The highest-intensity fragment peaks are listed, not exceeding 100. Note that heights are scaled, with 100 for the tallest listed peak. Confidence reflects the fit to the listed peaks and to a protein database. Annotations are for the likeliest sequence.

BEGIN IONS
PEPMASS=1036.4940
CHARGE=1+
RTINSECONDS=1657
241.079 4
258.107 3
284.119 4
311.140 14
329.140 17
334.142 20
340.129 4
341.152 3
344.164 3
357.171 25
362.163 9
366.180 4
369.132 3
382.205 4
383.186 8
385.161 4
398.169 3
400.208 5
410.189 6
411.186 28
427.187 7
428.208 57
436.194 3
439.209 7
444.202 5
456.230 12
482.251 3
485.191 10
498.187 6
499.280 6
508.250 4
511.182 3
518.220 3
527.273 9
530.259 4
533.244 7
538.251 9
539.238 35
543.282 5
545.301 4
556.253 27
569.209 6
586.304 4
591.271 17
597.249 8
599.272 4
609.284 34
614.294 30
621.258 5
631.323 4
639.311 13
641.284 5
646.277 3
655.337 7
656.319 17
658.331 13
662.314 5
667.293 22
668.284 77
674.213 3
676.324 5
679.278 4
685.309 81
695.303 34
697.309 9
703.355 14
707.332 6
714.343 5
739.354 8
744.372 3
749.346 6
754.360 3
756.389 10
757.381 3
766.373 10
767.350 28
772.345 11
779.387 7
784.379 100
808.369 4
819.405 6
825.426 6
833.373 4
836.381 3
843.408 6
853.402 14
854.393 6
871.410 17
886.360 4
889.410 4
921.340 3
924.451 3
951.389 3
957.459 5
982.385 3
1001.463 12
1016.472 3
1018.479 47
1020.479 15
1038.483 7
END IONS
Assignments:
- y5, 609.284
- y7, 779.387
- b2, 258.107
- b3, 329.140
- b4, 428.208
- b6, 685.309
- b7, 784.379
- b8, 871.410
- y5-H2O, 591.271
- b4-NH3, 411.186
- b5-H2O, 538.251
- b5-NH3, 539.238
- b6-H2O, 667.293
- b6-NH3, 668.284
- b7-H2O, 766.373
- b7-NH3, 767.350
- b8-H2O, 853.402
- b8-NH3, 854.393
- a7, 756.389
- a8, 843.408
- precursor-H2O, 1018.479
- internal VQE, 357.171
- internal QEVS, 444.202
- a7 iso1, 757.381
Interpretation: QEAVQEVSF
Certainty: almost certain
Modified residues: none | Molecular formula: C45H69N11O17 | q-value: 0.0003 | Protein match: Microtubule-associated serine/threonine-protein kinase 3 (MAST3, O60307) | Protein positions: 1266-1274 | Organism: Homo sapiens | Precursor neutral mass: 1035.487 Da

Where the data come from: Organism of origin: Homo sapiens. Conditions of this sample: material: pleural effusion cells; clinical group: epithelioid malignant pleural mesothelioma; extract: HLA class I peptides (W6/32 immunoprecipitation). The peptides under study were measured in the absence of a protease digestion step. These spectra were measured on Bruker Daltonics timsTOF series.